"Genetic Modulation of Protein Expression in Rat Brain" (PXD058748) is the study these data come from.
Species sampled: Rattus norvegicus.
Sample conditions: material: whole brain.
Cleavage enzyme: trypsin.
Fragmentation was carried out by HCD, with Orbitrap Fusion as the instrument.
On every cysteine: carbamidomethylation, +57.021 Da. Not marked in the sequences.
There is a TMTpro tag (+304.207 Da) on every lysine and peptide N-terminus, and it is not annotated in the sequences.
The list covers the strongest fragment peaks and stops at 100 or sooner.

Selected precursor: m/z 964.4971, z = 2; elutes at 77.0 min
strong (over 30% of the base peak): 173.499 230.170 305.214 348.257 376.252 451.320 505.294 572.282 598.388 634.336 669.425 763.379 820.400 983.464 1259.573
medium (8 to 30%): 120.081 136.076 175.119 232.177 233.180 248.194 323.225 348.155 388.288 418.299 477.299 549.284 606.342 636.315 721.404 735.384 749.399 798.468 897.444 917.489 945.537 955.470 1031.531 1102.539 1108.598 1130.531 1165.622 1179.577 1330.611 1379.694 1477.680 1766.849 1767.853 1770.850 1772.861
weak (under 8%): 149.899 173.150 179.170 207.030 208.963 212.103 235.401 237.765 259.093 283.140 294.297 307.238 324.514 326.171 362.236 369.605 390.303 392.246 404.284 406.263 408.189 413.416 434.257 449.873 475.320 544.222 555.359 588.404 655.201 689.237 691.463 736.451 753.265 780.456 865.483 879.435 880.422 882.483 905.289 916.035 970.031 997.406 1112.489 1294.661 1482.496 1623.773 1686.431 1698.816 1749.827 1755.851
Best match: AEEEGYFEAFK
Confidence: firm, 99%
Mods: only the fixed ones
Mass error: -3.3 ppm
Matched intensity: 53%
Bond coverage: 10 of 10
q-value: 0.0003
Protein match: Hsp90 co-chaperone Cdc37-like 1 (Cdc37l1, Q5XIC3)
Residues: 249-259
Precursor neutral mass: 1926.980 Da
Order not fixed by the main ion series: none
Assignments: {"y1": 451.320, "whole tag": 305.214, "b1": 376.252, "y2": 598.388, "b6": 983.464, "y3": 669.425, "b4": 763.379, "a1": 348.257, "b2": 505.294, "b8": 1259.573, "b3": 634.336, "b5": 820.400, "b7": 1130.531, "y4": 798.468, "a6": 955.470, "y5": 945.537, "b9": 1330.611, "immonium Y": 136.076, "b10": 1477.680, "a3": 606.342, "immonium F": 120.081, "y7": 1165.622, "a2": 477.299, "y6": 1108.598, "a7": 1102.539, "internal FEA": 348.155, "a4": 735.384, "y8": 1294.661, "y4-H2O": 780.456, "internal EE": 259.093}